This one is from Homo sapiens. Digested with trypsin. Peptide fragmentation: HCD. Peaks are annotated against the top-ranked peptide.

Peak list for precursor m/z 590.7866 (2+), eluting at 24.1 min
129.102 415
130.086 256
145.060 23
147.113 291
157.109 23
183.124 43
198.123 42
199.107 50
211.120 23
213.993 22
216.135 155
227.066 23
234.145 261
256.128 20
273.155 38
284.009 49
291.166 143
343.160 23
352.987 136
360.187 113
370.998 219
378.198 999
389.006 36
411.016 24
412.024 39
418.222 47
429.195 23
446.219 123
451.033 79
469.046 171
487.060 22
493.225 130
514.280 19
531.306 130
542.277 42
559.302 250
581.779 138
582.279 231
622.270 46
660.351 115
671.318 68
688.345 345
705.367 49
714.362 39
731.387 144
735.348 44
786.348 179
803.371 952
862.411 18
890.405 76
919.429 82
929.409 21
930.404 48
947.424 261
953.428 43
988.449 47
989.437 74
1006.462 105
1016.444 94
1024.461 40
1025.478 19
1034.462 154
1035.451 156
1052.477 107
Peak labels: y1 +K 147.113, y2 +S 234.145, y3 +G 291.166, y4 +S 378.198, y5 +D 493.225, y6 +E 622.270, y7 +L 735.348, y9 +SM 953.428, y10 +A 1024.461, b4 446.219, b5 +L 559.302, b6 +E 688.345, b7 +D 803.371, b8 +S 890.405, b9 +G 947.424, b10 +S 1034.462, y1-H2O 129.102, y1-NH3 130.086, y2-H2O 216.135, y3-H2O 273.155, y4-H2O 360.187, b2-NH3 211.120, b4-NH3 429.195, b5-NH3 542.277, b6-NH3 671.318, b7-NH3 786.348, b9-H2O 929.409, b9-NH3 930.404, b10-H2O 1016.444, a4 418.222, a5 531.306, a6 660.351, a8 862.411, a9 919.429, a10 1006.462, precursor-H2O++ 581.779, int(SG) 145.060
Candidate: RASMLEDSGSK (confident)
Modifications: none | Error: +2.8 ppm | Source protein: Transcription factor E2F8 (E2F8, A0AVK6) | Protein's organism: Homo sapiens | Observed mass: 1179.559 Da | Order taken from the database: S3-M4